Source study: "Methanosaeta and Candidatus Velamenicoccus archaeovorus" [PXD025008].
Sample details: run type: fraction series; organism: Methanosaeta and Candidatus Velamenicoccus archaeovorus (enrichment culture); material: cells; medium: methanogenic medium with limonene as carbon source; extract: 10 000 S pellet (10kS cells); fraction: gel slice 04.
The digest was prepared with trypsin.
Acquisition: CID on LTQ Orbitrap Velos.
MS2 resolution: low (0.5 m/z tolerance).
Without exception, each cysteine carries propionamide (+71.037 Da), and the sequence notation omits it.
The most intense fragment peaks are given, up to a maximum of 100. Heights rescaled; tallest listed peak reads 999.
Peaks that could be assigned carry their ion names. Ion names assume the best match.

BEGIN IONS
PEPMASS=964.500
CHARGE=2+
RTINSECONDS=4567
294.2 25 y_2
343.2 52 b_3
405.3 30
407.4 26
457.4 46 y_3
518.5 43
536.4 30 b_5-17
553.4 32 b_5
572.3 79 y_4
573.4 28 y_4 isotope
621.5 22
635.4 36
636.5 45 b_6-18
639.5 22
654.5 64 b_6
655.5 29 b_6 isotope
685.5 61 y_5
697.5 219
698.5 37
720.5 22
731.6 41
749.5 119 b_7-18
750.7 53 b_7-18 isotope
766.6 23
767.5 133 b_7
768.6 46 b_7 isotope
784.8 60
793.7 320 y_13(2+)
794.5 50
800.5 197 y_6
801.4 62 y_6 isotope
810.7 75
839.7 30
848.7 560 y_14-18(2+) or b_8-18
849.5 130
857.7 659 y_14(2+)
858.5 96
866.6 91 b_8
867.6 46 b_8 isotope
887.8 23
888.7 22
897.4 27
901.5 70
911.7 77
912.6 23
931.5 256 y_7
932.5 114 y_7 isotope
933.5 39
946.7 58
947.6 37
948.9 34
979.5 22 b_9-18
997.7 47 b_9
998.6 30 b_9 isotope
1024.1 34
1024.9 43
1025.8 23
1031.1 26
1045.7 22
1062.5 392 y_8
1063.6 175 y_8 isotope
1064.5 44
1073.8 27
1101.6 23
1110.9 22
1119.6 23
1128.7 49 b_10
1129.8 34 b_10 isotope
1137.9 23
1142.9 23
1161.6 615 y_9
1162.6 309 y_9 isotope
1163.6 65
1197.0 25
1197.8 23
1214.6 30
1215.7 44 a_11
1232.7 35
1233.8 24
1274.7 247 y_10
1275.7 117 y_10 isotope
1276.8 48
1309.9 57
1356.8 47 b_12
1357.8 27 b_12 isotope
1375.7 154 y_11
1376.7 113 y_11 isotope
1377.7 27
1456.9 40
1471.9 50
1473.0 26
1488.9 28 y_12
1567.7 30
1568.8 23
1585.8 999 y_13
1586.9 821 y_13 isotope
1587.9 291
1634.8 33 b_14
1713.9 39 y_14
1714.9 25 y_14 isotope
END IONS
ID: TLQPLTIVMMDLDYFK (0.99)
PTMs: none; Calculated mass: 1926.9835 Da; Explained intensity: 75%; Cleavages seen: 13 of 15; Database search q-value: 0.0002; Neutral mass: 1926.985 Da